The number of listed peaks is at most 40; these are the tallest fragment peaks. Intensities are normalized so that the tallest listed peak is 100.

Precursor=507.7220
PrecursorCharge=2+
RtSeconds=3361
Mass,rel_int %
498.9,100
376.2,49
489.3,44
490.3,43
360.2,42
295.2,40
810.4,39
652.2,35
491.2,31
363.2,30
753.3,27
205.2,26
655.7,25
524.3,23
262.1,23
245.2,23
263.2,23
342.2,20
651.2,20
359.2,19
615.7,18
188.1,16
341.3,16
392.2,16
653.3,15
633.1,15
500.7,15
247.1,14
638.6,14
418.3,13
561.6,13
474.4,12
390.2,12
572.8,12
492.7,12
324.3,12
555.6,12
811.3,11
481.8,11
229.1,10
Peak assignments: [(205.2, "y1 +W"), (262.1, "y2 +G"), (363.2, "y3 +T"), (651.2, "y5 +C(cam)Q"), (524.3, "b4"), (652.2, "b5 +Q"), (753.3, "b6 +T"), (810.4, "b7 +G"), (247.1, "b2-H2O"), (498.9, "p-H2O(2+)"), (653.3, "b5 13C"), (811.3, "b7 13C")]
Top hit: YTVC(cam)QTGW
Confidence: 99%
Chemical formula: C45H63N11O14S | Precursor mass error: +1.8 ppm | Backbone bonds with an ion: 5 of 7 | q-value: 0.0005 | Taxon: Homo sapiens | Observed mass: 1013.429 Da

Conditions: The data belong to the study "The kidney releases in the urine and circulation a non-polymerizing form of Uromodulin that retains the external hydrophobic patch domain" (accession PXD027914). The material is from Homo sapiens. The sample: method: Orbitrap Fusion Lumos, chymotrypsin digest, CID. Cleavage enzyme: chymotrypsin. Fragmentation | CID. The fragment scans are low resolution (about ±0.5 m/z).